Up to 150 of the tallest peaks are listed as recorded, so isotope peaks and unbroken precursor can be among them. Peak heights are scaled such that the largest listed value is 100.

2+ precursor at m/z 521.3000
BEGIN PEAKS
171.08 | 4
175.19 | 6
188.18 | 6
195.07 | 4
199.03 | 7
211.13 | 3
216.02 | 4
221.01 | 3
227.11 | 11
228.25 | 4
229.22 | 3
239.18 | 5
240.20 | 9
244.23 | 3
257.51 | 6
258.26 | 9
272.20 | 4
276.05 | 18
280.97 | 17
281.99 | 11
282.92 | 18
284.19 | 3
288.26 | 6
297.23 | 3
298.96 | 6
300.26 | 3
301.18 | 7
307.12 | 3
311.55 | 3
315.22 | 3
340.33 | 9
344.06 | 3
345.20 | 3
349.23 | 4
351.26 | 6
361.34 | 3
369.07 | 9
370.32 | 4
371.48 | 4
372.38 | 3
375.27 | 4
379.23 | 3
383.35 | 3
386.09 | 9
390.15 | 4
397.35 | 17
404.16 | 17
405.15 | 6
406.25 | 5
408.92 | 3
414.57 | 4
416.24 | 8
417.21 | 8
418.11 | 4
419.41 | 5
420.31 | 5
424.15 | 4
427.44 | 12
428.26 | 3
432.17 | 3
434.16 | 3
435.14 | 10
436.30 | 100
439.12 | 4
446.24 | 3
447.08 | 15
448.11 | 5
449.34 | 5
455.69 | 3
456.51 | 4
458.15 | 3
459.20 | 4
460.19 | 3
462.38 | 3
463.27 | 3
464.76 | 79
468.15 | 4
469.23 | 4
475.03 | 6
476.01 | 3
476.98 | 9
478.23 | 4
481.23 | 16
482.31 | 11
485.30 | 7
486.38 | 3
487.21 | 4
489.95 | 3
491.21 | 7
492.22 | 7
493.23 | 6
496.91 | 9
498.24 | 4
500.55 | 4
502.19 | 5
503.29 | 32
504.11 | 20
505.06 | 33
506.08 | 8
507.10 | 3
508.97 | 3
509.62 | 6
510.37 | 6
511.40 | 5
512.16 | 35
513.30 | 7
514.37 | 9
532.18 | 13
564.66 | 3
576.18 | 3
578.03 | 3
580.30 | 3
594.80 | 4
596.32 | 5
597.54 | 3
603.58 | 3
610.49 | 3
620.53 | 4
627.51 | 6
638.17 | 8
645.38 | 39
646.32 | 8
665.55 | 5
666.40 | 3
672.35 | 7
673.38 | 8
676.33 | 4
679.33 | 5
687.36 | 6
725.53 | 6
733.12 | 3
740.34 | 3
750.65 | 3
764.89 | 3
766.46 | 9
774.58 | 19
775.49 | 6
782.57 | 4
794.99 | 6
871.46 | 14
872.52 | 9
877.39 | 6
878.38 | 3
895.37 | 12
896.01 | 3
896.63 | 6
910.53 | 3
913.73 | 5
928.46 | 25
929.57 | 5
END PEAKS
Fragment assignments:
171.08,b2
240.20,a3
276.05,y2
397.35,b4
404.16,y3
405.15,y3 13C
436.30,y7++
464.76,y8++
512.16,prec-H2O++
532.18,y4
645.38,y5
646.32,y5 13C
766.46,b7
774.58,y6
775.49,y6 13C
871.46,y7
872.52,y7 13C
895.37,b8
928.46,y8
929.57,y8 13C
Sequence: IGPEIQKEK
Conf.: high
Molecular formula: C46H80N12O15; Monoisotopic mass: 1040.5866 Da; Mass error: -1.1 ppm; Cleavages seen: 8 of 8; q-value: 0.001; Protein match: WW domain-binding protein 4 (Wbp4, Q61048); Location: 262-270; Order not shown by the fragments: none

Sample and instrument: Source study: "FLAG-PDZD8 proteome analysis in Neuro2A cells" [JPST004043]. The material is from Mus musculus. Anti-FLAG immunopurification from whole cell extracts, SDS-PAGE with silver staining, shotgun LC-MS/MS on an LTQ Orbitrap. Conditions of this sample: strain: Neuro2A; material: anti-FLAG immunoprecipitate from whole cell extract; extract: anti-FLAG affinity purification, SDS-PAGE. Digest: trypsin. Instrument: LTQ Orbitrap. Fragments were measured at unit resolution, so match them within 0.5 m/z.